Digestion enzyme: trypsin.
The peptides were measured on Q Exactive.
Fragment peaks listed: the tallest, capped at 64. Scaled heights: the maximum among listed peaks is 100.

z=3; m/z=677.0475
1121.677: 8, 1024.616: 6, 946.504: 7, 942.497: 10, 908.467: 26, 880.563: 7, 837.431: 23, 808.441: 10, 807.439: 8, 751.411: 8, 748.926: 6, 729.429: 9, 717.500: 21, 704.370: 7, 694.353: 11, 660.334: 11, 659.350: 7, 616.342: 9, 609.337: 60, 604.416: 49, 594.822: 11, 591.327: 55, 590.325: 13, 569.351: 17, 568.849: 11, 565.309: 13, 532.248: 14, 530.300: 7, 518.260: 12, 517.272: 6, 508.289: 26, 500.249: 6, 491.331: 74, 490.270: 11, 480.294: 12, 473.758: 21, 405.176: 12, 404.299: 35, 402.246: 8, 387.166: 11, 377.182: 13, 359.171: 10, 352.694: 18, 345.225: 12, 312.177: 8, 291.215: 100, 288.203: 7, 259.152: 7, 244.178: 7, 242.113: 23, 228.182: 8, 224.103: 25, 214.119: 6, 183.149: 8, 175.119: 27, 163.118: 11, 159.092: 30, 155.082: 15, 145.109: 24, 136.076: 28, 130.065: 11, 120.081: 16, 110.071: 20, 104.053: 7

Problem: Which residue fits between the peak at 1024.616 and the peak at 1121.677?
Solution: Gap: 97.061 | Match: proline (P) | Residue mass: 97.053

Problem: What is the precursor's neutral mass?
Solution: 2028.121 Da, i.e. (m/z − 1.00728) × 3.

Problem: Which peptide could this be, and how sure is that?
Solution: [iTRAQ4plex]-VTYTPMAPGSYLISIK[iTRAQ4plex] (0.99)

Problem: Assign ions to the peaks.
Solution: 104.053: imm M, 136.076: imm Y, 145.109: intact tag, 155.082: int. PG, 224.103: int. PGS-H2O, 242.113: int. PGS, 244.178: b1, 291.215: y1, 345.225: b2, 404.299: y2, 405.176: int. PGSY, 480.294: a3, 491.331: y3, 508.289: b3, 518.260: int. PGSYL, 591.327: b4-H2O, 604.416: y4, 609.337: b4, 717.500: y5, 837.431: b6, 880.563: y6, 908.467: b7, 1024.616: y8, 1121.677: y9

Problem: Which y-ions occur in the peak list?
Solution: y1, y2, y3, y4, y5, y6, y8 and y9.

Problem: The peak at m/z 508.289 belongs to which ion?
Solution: That's b3 at m/z 508.289, in other words the first 3 residues (VTY), charge 1+.

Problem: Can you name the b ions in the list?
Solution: b1, b2, b3, b4, b6 and b7.